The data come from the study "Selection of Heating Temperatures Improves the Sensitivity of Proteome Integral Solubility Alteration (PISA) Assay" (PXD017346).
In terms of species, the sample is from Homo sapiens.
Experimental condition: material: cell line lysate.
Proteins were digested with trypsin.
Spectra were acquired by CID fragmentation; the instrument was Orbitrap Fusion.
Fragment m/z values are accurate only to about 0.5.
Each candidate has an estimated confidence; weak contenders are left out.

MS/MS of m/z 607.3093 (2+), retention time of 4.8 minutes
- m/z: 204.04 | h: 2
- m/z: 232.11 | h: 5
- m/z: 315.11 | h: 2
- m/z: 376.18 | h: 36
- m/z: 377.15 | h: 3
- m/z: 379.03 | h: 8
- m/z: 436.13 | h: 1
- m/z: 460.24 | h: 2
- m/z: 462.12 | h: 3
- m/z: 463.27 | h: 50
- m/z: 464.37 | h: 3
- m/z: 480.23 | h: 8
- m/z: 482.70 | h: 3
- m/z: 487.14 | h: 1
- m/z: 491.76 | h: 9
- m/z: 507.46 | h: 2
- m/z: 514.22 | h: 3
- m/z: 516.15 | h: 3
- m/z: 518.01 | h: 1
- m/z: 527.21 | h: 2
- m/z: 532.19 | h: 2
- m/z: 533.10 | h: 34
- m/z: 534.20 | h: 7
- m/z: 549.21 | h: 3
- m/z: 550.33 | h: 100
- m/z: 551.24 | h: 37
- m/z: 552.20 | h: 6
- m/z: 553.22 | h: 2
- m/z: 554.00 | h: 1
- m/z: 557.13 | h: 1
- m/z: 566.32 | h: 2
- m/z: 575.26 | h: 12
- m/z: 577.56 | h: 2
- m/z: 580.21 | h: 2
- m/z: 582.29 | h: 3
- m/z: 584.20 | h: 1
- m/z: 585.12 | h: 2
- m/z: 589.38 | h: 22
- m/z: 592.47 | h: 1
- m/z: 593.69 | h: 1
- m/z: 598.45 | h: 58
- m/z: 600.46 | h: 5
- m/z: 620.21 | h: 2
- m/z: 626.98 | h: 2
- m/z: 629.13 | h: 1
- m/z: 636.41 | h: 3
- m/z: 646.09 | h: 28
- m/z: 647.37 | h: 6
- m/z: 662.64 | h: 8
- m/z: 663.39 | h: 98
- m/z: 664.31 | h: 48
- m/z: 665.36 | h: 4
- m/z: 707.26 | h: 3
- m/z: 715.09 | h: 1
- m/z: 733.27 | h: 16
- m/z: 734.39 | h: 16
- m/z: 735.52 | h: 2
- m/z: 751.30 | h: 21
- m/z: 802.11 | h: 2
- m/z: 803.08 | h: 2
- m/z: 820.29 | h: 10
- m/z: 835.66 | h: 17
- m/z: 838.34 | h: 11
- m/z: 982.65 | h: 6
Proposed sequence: C(cam)AM(ox)TALSSK(tmt)
Match probability: 99%
PTMs: carbamidomethylation on C1, oxidation on M3 and a TMT 6/10/11-plex tag on K9
Calculated mass: 1212.6045 Da
Mass error: -0.4 ppm
Matched intensity: 66%
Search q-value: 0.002
From protein: T-complex protein 1 subunit eta (CCT7, Q99832)
Position in protein: 158-166
Precursor neutral mass: 1212.604 Da
Fragment annotation:
  376.18 y1
  463.27 y2
  550.33 y3
  663.39 y4
  835.66 y6
  982.65 y7
  491.76 y7++
  232.11 b2
  379.03 b3
  480.23 b4
  751.30 b7
  838.34 b8
  532.19 y3-H2O
  462.12 b4-H2O
  533.10 b5-H2O
  733.27 b7-H2O
  820.29 b8-H2O
  598.45 parent-H2O++
  377.15 y1 isotope
  464.37 y2 isotope
  534.20 b5-H2O isotope